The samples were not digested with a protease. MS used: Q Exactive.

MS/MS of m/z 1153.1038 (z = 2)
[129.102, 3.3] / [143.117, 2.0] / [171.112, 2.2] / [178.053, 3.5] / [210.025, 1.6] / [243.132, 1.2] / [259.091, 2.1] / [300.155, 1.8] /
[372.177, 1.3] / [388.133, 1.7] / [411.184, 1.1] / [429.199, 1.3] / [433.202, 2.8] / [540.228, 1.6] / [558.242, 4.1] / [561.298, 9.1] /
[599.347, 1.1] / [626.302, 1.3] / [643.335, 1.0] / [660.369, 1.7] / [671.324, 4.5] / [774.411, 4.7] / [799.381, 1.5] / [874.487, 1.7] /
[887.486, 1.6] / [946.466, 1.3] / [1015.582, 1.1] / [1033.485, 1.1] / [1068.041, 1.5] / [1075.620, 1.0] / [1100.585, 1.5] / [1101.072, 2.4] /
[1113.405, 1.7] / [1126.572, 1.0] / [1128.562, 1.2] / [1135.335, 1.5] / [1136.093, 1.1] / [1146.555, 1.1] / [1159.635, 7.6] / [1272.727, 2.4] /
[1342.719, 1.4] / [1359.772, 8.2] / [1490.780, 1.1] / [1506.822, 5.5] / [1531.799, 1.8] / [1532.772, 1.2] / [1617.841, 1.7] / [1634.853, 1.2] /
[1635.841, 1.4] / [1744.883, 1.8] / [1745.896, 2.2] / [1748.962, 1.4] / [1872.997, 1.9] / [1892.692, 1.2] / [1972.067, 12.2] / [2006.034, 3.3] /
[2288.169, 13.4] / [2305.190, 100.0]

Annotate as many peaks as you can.
433.202 y(5) | 561.298 y(6) | 660.369 y(7) | 774.411 y(8) | 887.486 y(9) | 1015.582 y(10) | 1159.635 y(12) | 1272.727 y(13) | 1359.772 y(14) | 1506.822 y(15) | 874.487 y(17)²⁺ | 2006.034 y(19) | 1068.041 y(20)²⁺ | 171.112 b(2) | 300.155 b(3) | 429.199 b(4) | 558.242 b(5) | 671.324 b(6) | 799.381 b(7) | 946.466 b(8) | 1033.485 b(9) | 1146.555 b(10) | 1531.799 b(14) | 1744.883 b(16) | 1872.997 b(17) | 1972.067 b(18) | 1100.585 b(21)²⁺ | 643.335 y(7)-NH3 | 1342.719 y(14)-NH3 | 1617.841 y(16)-NH3 | 411.184 b(4)-H2O | 540.228 b(5)-H2O | 1128.562 b(10)-H2O | 143.117 a(2) | 2305.190 parent | 372.177 int(LEE) | 388.133 int(EEE) | 1745.896 b(16) isotope

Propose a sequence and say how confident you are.
GLEEELQFSLGSKINVKVGGNS [almost certain]

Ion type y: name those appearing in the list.
y5, y6, y7, y8, y9, y10, y12, y13, y14, y15, y17, y19 and y20.

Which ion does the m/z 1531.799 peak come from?
At m/z 1531.799: b(14), corresponding to the first 14 residues (GLEEELQFSLGSKI), charge 1+.

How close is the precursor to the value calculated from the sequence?
Compared with the calculated m/z (1153.1053), the error amounts to -1.3 ppm.

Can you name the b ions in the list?
b2, b3, b4, b5, b6, b7, b8, b9, b10, b14, b16, b17, b18 and b21.